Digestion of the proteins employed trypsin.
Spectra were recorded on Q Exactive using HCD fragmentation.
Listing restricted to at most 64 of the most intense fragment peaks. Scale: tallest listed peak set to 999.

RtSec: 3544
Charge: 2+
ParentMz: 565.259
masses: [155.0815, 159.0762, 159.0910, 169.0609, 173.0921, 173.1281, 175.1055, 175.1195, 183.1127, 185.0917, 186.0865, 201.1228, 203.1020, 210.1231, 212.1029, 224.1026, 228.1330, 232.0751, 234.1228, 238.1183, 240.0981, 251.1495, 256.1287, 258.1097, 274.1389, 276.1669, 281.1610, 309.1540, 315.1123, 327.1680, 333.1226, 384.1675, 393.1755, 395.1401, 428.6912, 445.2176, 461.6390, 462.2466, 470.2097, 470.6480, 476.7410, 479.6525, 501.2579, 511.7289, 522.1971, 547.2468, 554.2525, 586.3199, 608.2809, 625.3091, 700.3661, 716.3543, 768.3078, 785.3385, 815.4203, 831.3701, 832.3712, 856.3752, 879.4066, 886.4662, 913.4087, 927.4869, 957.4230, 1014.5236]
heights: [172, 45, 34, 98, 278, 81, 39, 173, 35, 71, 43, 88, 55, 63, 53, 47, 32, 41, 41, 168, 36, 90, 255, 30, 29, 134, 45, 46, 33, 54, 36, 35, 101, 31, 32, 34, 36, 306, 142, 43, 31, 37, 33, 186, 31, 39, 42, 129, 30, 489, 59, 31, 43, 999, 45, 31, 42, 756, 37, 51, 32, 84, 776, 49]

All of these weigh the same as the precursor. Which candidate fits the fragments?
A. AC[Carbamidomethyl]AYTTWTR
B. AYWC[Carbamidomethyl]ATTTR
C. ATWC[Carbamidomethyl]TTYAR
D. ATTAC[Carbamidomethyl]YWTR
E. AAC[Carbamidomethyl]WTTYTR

D

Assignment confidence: high
Annotation: 155.08 [b2-H2O]; 159.09 [imm W]; 173.09 [b2]; 175.12 [y1]; 185.09 [int(TT-H2O)]; 203.10 [int(TT)]; 232.08 [int(AC[Carbamidomethyl])]; 256.13 [b3-H2O]; 274.14 [b3]; 276.17 [y2]; 315.11 [int(TAC[Carbamidomethyl]-H2O)]; 327.17 [b4-H2O]; 333.12 [int(TAC[Carbamidomethyl])]; 384.17 [y5-H2O 2+]; 393.18 [y5 2+]; 395.14 [int(AC[Carbamidomethyl]Y)]; 428.69 [y6 2+]; 445.22 [y3-NH3]; 462.25 [y3]; 470.21 [y7-H2O 2+]; 608.28 [y4-NH3]; 625.31 [y4]; 768.31 [y5-NH3]; 785.34 [y5]; 856.38 [y6]; 957.42 [y7]